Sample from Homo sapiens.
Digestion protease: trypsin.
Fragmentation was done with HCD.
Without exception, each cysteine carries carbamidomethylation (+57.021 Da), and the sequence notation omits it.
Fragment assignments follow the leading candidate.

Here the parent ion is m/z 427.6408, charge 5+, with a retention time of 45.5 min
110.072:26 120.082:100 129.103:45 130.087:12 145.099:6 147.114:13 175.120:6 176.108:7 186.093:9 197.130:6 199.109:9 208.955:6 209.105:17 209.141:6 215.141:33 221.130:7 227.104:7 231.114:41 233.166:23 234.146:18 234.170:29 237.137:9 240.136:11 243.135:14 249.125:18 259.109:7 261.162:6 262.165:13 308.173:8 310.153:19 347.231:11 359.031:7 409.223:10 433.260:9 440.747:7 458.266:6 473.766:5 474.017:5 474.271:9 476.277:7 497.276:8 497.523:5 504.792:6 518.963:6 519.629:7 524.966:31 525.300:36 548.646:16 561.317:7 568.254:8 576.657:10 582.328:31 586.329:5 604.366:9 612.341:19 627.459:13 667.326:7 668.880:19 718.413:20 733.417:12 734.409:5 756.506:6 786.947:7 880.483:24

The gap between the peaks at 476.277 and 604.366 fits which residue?
Peak-to-peak difference 128.089; matches lysine (K), residue mass 128.095.

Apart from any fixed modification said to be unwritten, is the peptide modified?
No modification to report.

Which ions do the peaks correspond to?
imm. F = 120.082 | y1-H2O = 129.103 | int(FT-H2O) = 231.114 | y13^3 iso1 = 525.300 | a2 = 215.141 | y13^3 = 524.966 | y15^3 = 582.328 | imm. H = 110.072 | y7 = 880.483 | y12^2 = 718.413 | int(TAH) = 310.153 | y10^2 = 612.341 | y11^2 = 668.880 | y2 = 234.146 | int(FT) = 249.125 | int(AH) = 209.105 | y14^3 = 548.646 | b2 = 243.135 | y1 = 147.114 | y1-NH3 = 130.087 | y6 = 733.417 | y3 = 347.231 | int(TAHV) = 409.223 | int(HV) = 237.137 | y5 = 604.366 | int(AHV) = 308.173 | int(FT-CO) = 221.130 | y13^2 = 786.947 | y4 = 476.277 | y7^2 = 440.747 | y8^2 = 504.792 | int(HV-CO) = 209.141 | y4-H2O = 458.266

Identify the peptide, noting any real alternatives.
LEFTAHVLSQKFEKELSK (0.99)

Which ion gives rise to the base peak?
m/z 120.082 is identified as imm. F, representing the immonium ion of phenylalanine.

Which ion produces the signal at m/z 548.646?
The ion observed at m/z 548.646 is y14^3. It represents the last 14 residues (AHVLSQKFEKELSK), charge 3+.

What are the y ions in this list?
y1, y2, y3, y4, y5, y6, y7, y8, y10, y11, y12, y13, y14 and y15.